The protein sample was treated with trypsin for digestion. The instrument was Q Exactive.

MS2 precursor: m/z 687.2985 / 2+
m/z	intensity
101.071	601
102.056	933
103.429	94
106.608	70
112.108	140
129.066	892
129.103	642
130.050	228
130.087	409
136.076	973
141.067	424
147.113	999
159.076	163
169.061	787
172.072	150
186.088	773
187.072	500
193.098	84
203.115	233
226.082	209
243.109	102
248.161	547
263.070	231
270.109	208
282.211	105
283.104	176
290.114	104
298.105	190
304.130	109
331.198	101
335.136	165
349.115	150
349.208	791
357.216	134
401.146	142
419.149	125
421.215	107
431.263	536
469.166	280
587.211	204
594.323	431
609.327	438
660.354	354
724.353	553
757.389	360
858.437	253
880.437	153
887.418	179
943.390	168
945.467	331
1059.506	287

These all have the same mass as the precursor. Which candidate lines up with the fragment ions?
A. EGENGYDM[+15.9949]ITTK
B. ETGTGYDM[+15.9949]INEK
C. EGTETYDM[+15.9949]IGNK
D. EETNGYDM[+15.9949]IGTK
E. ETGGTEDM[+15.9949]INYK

Chosen: A (EGENGYDM[+15.9949]ITTK). The b and y ion matches total 7 for A, 1 for B, 3 for C, 2 for D and 1 for E.

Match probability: 0.99
What each peak is: 102.06 a1 | 129.10 y1-H2O | 130.09 y1-NH3 | 136.08 Imm-Y | 147.11 y1 | 159.08 a2 | 169.06 b2-H2O | 172.07 NG internal | 187.07 b2 | 248.16 y2 | 263.07 DM[+15.9949] internal | 298.11 b3-H2O | 331.20 y3-H2O | 335.14 NGY internal | 349.21 y3 | 469.17 b5-H2O | 609.33 y5 | 660.35 y6-CH4SO | 724.35 y6 | 880.44 y8-CH4SO | 887.42 y7